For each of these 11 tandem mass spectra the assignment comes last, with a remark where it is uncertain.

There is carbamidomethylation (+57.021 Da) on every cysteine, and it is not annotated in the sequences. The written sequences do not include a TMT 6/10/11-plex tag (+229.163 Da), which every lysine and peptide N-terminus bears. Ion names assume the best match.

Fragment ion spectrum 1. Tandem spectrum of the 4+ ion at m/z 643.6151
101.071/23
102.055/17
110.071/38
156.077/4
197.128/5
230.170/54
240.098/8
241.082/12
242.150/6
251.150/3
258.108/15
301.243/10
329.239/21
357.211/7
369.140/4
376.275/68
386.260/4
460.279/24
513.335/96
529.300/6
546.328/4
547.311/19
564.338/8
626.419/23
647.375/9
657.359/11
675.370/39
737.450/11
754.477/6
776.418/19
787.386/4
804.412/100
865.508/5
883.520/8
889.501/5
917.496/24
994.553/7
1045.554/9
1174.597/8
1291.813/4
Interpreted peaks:
* 110.071 = imm H
* 230.170 = whole tag
* 376.275 = y1
Candidates:
#1 M[Oxidation]LNTNYHLPPSPKPMK | very low
#2 MLNTNYHLPPSPKPM[Oxidation]K | very low

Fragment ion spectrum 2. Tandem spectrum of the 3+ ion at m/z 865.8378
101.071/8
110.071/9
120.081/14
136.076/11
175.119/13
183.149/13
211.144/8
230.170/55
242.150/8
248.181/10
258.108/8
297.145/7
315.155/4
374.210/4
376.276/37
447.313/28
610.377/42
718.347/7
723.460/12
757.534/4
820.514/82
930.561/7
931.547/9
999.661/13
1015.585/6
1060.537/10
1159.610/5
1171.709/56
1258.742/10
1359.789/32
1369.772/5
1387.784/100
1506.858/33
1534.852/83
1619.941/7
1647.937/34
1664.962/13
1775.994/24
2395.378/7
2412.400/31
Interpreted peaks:
* 101.071 = imm Q
* 120.081 = imm F
* 136.076 = imm Y
* 183.149 = internal PL-CO
* 211.144 = internal PL
* 230.170 = whole tag
* 242.150 = internal LQ
* 374.210 = internal PLY
* 376.276 = y1
* 447.313 = y2
* 610.377 = y3
* 723.460 = y4
* 757.534 = b3
* 820.514 = y5
* 931.547 = y6-NH3
* 999.661 = b5
* 1171.709 = b7
* 1258.742 = b8
* 1359.789 = a9
* 1369.772 = b9-H2O
* 1387.784 = b9
* 1506.858 = a10
* 1534.852 = b10
* 1619.941 = a11
* 1647.937 = b11
* 1775.994 = b12
Candidates:
#1 GLKLEGDSEFLQPLYAK | very high

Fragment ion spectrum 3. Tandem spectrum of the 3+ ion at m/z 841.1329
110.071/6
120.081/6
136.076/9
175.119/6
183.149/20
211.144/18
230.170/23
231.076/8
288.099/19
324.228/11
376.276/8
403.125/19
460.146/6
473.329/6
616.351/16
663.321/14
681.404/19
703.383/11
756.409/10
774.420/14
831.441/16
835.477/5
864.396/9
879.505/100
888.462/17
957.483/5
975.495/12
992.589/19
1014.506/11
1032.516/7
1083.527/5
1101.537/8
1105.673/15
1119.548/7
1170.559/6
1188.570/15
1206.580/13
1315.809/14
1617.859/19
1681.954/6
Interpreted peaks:
* 175.119 = y1
* 183.149 = internal PI-CO
* 211.144 = internal PI
* 230.170 = whole tag
* 324.228 = internal PIL
* 473.329 = a3
* 616.351 = b4
* 681.404 = y7
* 703.383 = b5
* 756.409 = b6-H2O
* 774.420 = b6
* 831.441 = b7
* 879.505 = y9
* 888.462 = b8
* 957.483 = b9-H2O
* 975.495 = b9
* 992.589 = y10
* 1014.506 = b10-H2O
* 1032.516 = b10
* 1101.537 = b11-H2O
* 1105.673 = y11
* 1119.548 = b11
* 1188.570 = b12-H2O
* 1206.580 = b12
* 1315.809 = y13
Candidates:
#1 ASLDSAGGSGSSPILLPTPVVGGPR | very high

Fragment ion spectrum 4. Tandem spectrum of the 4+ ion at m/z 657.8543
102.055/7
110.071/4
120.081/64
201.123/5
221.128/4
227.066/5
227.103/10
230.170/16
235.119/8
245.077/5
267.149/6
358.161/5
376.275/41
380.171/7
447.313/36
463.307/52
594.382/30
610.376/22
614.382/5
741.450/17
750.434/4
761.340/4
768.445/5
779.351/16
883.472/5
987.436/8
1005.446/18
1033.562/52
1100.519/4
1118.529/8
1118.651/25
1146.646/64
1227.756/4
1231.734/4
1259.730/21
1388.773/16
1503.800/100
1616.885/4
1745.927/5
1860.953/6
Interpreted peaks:
* 102.055 = imm E
* 120.081 = imm F
* 227.066 = internal ED-H2O
* 230.170 = whole tag
* 245.077 = internal ED
* 358.161 = internal IED
* 376.275 = y1
* 463.307 = y2
* 610.376 = y3
* 614.382 = b3
* 750.434 = y5-H2O
* 768.445 = y5
* 883.472 = y6
* 1033.562 = b7
* 1118.651 = a8
* 1146.646 = b8
* 1231.734 = a9
* 1259.730 = b9
* 1388.773 = b10
* 1503.800 = b11
* 1616.885 = b12
* 1745.927 = b13
* 1860.953 = b14
Candidates:
#1 RLDFTGNLIEDIEDGTFSK | very high

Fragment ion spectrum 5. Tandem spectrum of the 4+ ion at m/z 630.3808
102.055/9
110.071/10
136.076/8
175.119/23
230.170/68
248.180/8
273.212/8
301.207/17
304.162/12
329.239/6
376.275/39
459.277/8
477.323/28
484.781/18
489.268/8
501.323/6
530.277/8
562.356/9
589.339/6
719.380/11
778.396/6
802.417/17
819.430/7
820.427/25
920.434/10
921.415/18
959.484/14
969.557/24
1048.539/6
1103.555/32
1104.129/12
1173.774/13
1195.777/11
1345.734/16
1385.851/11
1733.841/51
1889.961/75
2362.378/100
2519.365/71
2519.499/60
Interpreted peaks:
* 230.170 = whole tag
* 376.275 = y1
* 1173.774 = y6
* 1345.734 = b8
* 1385.851 = y8
Candidates:
#1 MMVANKPDKIQQAK | low

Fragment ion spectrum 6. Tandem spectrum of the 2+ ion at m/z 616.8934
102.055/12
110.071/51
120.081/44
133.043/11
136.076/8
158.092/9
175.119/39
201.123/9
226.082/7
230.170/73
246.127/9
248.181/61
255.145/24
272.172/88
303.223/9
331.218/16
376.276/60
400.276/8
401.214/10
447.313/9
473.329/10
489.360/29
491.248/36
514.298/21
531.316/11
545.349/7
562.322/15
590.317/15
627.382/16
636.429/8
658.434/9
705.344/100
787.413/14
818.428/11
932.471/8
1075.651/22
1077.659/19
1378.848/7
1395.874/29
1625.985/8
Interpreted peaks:
* 158.092 = y1-NH3
* 175.119 = y1
* 230.170 = whole tag
* 303.223 = a1
* 331.218 = b1
* 545.349 = b3
* 658.434 = b4
Candidates:
#1 TLTLLSVTR | high

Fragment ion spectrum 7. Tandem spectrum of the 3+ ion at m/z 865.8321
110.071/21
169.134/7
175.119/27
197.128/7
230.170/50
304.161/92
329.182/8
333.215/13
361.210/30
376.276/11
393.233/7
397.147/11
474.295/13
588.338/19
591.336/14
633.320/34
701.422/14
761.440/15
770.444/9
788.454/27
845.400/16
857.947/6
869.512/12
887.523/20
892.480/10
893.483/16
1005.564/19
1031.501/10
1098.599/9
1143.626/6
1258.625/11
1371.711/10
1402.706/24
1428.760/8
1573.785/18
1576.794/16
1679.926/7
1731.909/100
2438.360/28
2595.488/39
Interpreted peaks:
* 230.170 = whole tag
* 376.276 = y1
* 393.233 = b1
* 1679.926 = b10
* 2595.488 = precursor
Candidates:
#1 YLSLEQKTEELEGQIK | low

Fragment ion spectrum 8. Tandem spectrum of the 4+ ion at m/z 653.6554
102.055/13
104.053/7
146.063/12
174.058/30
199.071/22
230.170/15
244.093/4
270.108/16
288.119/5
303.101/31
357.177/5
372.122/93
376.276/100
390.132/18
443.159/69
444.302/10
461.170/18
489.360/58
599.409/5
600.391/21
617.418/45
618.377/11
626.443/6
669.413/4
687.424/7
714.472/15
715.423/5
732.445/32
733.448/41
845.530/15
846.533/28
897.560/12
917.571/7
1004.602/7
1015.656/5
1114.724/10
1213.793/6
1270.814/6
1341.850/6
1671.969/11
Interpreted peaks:
* 230.170 = whole tag
* 357.177 = internal QDI
* 376.276 = y1
* 489.360 = y2
* 599.409 = y3-H2O
* 600.391 = y3-NH3
* 617.418 = y3
* 714.472 = y4
* 1015.656 = b5
* 1114.724 = b6
* 1213.793 = b7
* 1270.814 = b8
* 1341.850 = b9
* 1671.969 = b12
Candidates:
#1 DKVTLVVGASQDIIPQLK | very high

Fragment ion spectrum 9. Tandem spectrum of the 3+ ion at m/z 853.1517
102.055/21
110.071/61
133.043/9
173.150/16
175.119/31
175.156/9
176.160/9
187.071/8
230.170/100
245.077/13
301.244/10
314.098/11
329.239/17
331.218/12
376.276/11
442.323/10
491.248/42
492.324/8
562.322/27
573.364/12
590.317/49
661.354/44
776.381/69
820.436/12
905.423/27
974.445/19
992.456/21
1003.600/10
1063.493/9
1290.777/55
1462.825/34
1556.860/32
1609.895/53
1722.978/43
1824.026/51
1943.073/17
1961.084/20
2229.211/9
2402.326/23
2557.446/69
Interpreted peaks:
* 102.055 = imm E
* 230.170 = whole tag
* 301.244 = a1
* 329.239 = b1
* 376.276 = y1
* 442.323 = b2
* 573.364 = b3
* 1003.600 = y8
* 1556.860 = y13
* 2229.211 = y19
* 2557.446 = precursor
Candidates:
#1 VIMIVTDGRPQDSVAEVAAK | high

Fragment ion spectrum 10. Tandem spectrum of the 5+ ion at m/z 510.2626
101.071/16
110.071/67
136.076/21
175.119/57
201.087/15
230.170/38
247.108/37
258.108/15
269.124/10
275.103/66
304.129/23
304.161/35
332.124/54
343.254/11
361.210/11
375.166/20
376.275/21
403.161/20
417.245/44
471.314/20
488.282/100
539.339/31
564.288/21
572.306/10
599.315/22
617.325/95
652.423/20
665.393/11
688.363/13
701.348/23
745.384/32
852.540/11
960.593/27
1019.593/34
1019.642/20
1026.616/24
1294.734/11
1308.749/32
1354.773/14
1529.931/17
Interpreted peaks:
* 101.071 = imm Q
* 110.071 = imm H
* 175.119 = y1
* 230.170 = whole tag
* 343.254 = b1
* 471.314 = b2
* 564.288 = y4
* 665.393 = b4
* 701.348 = y5
Candidates:
#1 LQHGLEGHTGCVNTLHFNQR | high

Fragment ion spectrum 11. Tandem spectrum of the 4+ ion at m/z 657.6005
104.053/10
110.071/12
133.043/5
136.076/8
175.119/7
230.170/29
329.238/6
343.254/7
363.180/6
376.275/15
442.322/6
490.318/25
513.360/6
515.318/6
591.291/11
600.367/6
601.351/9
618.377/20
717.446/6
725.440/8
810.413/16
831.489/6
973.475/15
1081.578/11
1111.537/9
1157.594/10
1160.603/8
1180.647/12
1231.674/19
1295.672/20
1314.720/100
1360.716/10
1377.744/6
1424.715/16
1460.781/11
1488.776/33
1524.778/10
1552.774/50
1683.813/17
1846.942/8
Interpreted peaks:
* 104.053 = imm M
* 230.170 = whole tag
* 376.275 = y1
* 490.318 = y2
* 600.367 = y3-H2O
* 601.351 = y3-NH3
* 618.377 = y3
* 717.446 = y4
* 831.489 = y5
* 1081.578 = b5
* 1180.647 = b6
* 1231.674 = b7-CH4SO
* 1295.672 = b7
* 1360.716 = b8-CH4SO
* 1424.715 = b8
* 1488.776 = b9-CH4SO
* 1524.778 = a9
* 1552.774 = b9
* 1683.813 = b10
* 1846.942 = b12-CH4SO
Candidates:
#1 MSM[Oxidation]KEVDEQMLNVQNK | moderate
#2 M[Oxidation]SMKEVDEQMLNVQNK | very low

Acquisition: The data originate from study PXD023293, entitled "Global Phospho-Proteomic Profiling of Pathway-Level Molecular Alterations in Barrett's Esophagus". Organism of origin: Homo sapiens. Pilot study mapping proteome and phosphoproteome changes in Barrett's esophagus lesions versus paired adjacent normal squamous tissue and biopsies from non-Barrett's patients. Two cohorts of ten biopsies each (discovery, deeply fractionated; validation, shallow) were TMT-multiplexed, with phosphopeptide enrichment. The protease here was trypsin. Instrument used: Q Exactive HF-X. Fragments with a clear isotope pattern were recalculated as singly charged ions.